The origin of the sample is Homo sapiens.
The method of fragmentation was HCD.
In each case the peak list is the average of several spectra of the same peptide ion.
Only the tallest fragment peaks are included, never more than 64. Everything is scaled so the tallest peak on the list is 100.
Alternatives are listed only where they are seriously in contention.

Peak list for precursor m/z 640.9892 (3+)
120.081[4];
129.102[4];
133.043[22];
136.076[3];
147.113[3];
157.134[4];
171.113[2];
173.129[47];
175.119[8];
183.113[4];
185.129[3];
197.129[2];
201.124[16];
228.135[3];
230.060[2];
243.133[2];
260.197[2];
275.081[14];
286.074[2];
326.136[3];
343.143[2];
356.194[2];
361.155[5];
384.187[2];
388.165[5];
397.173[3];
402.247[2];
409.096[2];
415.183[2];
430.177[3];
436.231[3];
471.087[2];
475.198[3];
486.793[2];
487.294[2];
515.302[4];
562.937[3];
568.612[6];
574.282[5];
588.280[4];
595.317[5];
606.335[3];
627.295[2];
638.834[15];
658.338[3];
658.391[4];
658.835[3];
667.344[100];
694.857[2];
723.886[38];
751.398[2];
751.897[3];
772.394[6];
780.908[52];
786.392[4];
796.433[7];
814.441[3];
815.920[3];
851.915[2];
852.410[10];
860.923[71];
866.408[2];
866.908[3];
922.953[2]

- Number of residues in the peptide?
  The peptide is 18 residues long.

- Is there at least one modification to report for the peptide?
  Yes; carbamidomethylation on C3 and carbamidomethylation on C8.

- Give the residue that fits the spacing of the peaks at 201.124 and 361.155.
  For a gap of 160.031, the match is cysteine (C) with carbamidomethylation, with residue mass 160.031.

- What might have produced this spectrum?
  SLC(cam)NLGSC(cam)GPRIAVGGFR, 99%

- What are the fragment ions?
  {"imm(F)": 120.081, "imm(C(cam))": 133.043, "internal-IA-CO": 157.134, "internal-LG": 171.113, "a2": 173.129, "y1": 175.119, "b2-H2O": 183.113, "internal-IA": 185.129, "b2": 201.124, "internal-NL": 228.135, "internal-C(cam)N": 275.081, "b3-H2O": 343.143, "b3": 361.155, "internal-LC(cam)N": 388.165, "y4": 436.231, "b4": 475.198, "y9²⁺": 486.793, "y9²⁺ M+1": 487.294, "y10²⁺": 515.302, "y16³⁺": 574.282, "b5": 588.280, "y11²⁺": 595.317, "y6": 606.335, "b6-H2O": 627.295, "y12²⁺": 638.834, "y13-NH3²⁺": 658.835, "y13²⁺": 667.344, "y14²⁺": 723.886, "y15-NH3²⁺": 772.394, "y15²⁺": 780.908, "y16-H2O²⁺": 851.915, "y16-NH3²⁺": 852.410, "y16²⁺": 860.923}